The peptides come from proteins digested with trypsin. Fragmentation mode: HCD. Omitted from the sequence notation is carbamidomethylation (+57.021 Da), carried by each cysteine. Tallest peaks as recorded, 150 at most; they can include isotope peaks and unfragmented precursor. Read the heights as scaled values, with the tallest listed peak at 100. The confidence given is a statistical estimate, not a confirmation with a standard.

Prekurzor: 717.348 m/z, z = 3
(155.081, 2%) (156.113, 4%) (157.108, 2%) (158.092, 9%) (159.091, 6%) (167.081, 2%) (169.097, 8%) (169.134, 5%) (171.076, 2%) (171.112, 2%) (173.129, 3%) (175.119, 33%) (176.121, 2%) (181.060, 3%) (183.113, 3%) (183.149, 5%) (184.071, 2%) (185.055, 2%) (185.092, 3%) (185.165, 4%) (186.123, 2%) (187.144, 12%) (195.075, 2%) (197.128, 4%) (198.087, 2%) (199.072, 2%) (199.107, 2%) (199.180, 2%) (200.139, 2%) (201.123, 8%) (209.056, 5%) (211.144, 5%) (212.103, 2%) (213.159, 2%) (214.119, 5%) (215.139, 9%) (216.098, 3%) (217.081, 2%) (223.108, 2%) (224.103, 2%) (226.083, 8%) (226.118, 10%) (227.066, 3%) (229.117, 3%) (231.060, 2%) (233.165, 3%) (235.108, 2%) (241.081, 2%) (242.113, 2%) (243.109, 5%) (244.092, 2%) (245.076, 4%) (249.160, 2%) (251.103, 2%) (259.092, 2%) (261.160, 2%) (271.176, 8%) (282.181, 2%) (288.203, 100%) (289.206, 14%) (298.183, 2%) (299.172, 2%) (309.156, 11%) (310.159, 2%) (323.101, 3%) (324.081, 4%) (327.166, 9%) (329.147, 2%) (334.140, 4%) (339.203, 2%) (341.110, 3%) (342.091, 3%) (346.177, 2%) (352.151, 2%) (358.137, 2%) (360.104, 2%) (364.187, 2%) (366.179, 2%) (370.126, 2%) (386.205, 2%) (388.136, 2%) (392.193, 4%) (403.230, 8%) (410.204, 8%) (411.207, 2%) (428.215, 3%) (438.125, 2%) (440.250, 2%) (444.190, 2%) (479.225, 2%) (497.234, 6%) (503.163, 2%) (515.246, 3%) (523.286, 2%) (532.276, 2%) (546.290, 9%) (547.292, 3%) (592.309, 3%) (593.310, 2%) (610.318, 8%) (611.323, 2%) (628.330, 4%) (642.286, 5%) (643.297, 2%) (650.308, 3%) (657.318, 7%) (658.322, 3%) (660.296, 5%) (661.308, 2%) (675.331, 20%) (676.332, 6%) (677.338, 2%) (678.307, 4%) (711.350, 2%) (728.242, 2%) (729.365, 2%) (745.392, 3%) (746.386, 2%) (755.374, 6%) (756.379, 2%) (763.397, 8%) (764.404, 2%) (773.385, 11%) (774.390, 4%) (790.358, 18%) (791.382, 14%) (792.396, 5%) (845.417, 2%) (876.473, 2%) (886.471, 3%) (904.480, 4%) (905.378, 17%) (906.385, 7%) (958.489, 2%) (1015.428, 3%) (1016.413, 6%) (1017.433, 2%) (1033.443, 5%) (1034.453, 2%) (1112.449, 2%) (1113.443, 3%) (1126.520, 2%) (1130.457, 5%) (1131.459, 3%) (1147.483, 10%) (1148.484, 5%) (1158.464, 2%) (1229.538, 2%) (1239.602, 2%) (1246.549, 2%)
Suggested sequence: IPAGTTSYLVNQDDEE[Methyl]DLR, 30%; LPAGTTSYLVNQDDEE[Methyl]DLR, 30%; IPAGTTSYLVNQDDE[Methyl]EDLR, 25%
Measured neutral mass: 2149.022 Da
Assignments, taking the likeliest candidate:
157.108: y1-H2O+
158.092: y1-NH3+
169.097: int. PA
175.119: y1+
176.121: y1+ isotope
183.149: a2+
185.165: int. LV-CO
186.123: int. VN-CO
201.123: int. DL-CO
211.144: b2+
213.159: int. LV
214.119: int. VN
216.098: int. QD-CO
217.081: int. DE-CO
223.108: int. SY-CO
226.118: int. PAG
227.066: int. DE-H2O
229.117: int. DL
231.060: int. DD
241.081: int. E[Methyl]D-H2O
243.109: int. NQ
244.092: int. QD
245.076: int. DE
251.103: int. SY
259.092: int. E[Methyl]D
271.176: y2-NH3+
282.181: b3+
288.203: y2+
289.206: y2+ isotope
327.166: int. PAGT
334.140: int. TSY-H2O
339.203: b4+
342.091: int. DDE-H2O
346.177: int. SYL-H2O
352.151: int. TSY
358.137: int. NQD
360.104: int. DDE
364.187: int. SYL
370.126: int. DEE[Methyl]-H2O
386.205: y3-NH3+
388.136: int. DEE[Methyl]
403.230: y3+
428.215: int. PAGTT
440.250: b5+
444.190: y7-H2O++
503.163: int. DDEE[Methyl]
515.246: int. PAGTTS
523.286: b6-H2O+
546.290: y4+
547.292: y4+ isotope
610.318: b7-H2O+
611.323: b7-H2O+ isotope
628.330: b7+
657.318: y5-H2O+
658.322: y5-H2O+ isotope
675.331: y5+
676.332: y5+ isotope
677.338: y5+ 2nd isotope
711.350: prec-H2O+++
773.385: b8-H2O+
774.390: b8-H2O+ isotope
790.358: y6+
886.471: b9-H2O+
904.480: b9+
905.378: y7+
906.385: y7+ isotope
1015.428: y8-H2O+
1016.413: y8-NH3+
1033.443: y8+
1034.453: y8+ isotope
1130.457: y9-NH3+
1131.459: y9-NH3+ isotope
1147.483: y9+
1148.484: y9+ isotope
1229.538: y10-NH3+
1246.549: y10+